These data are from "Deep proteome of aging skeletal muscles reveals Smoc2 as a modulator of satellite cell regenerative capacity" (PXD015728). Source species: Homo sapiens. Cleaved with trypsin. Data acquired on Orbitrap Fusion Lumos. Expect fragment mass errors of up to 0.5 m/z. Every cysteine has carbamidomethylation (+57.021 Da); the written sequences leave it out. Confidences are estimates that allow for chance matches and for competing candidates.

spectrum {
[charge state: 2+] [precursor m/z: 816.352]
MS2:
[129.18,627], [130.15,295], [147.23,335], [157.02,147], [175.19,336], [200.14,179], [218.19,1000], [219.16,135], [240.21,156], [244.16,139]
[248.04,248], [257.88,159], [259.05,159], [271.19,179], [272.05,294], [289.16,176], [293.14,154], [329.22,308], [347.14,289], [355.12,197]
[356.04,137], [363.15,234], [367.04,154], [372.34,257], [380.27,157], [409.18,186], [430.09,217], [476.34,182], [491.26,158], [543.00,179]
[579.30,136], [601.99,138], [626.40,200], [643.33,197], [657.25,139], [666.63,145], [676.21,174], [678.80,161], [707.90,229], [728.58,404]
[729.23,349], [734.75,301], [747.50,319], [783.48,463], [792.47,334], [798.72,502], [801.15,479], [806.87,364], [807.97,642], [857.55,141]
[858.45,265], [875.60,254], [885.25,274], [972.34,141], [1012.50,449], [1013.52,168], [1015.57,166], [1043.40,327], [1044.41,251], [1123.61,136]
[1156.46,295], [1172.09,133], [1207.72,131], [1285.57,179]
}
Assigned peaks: 147.23 y1 +K, 218.19 y2 +A, 347.14 y3 +E, 476.34 y4 +E, 747.50 y7 +SAL, 875.60 y8 +Q, 1012.50 y9 +H, 248.04 b2 +SC, 363.15 b3 +D, 491.26 b4 +Q, 885.25 b7 +EHQ, 972.34 b8 +S, 1043.40 b9 +A, 1156.46 b10 +L, 1285.57 b11 +E, 707.90 b12^2 +E, 129.18 y1-H2O, 200.14 y2-H2O, 858.45 y8-NH3, 1123.61 y10-H2O, 729.23 a6, 643.33 y6-NH3 or b11^2, 806.87 p-H2O^2, 1013.52 y9 iso1, 1044.41 b9 iso1
Putative peptide: SCDQEHQSALEEAK, probability 99%
Modifications: only the fixed ones; Share of listed intensity explained: 46%; Backbone bonds with an ion: 12 of 13; From protein: SPARC-related modular calcium-binding protein 2 (SMOC2, Q9H3U7); Residues: 215-228; Precursor neutral mass: 1630.689 Da; Termini: one end was not made by the enzyme